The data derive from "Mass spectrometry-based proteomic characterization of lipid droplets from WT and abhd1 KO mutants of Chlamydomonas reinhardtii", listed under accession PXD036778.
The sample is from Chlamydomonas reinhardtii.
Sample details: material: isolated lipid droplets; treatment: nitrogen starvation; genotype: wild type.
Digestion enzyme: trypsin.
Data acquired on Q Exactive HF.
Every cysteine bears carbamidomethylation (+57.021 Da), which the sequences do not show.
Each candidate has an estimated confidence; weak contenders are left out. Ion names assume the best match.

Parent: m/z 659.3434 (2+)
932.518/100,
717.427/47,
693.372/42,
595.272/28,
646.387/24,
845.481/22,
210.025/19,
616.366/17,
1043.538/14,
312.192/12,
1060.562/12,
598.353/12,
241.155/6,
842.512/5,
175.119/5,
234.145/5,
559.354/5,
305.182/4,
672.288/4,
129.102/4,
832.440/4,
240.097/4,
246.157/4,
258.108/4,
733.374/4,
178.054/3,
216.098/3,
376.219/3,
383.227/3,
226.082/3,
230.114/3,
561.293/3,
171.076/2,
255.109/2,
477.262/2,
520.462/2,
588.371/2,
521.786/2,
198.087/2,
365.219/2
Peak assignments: y1+ = 175.119, y2+ = 246.157, y5+ = 559.354, y6+ = 646.387, y7+ = 717.427, y8+ = 845.481, y9+ = 932.518, y10+ = 1060.562, b2+ = 171.076, b3+ = 258.108, b7+ = 672.288, y10-NH3+ = 1043.538, y10-H2O++ = 521.786, b3-H2O+ = 240.097, a3+ = 230.114, internal-SQ-H2O = 198.087, internal-SQ = 216.098
Leading candidate: (ac)-AGSQSQASTLVAR (firm, 99%)
Chemical formula: C53H92N18O21
Error: +2.9 ppm
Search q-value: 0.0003
Precursor neutral mass: 1316.672 Da
Order taken from the database: A1-G2, T9-V11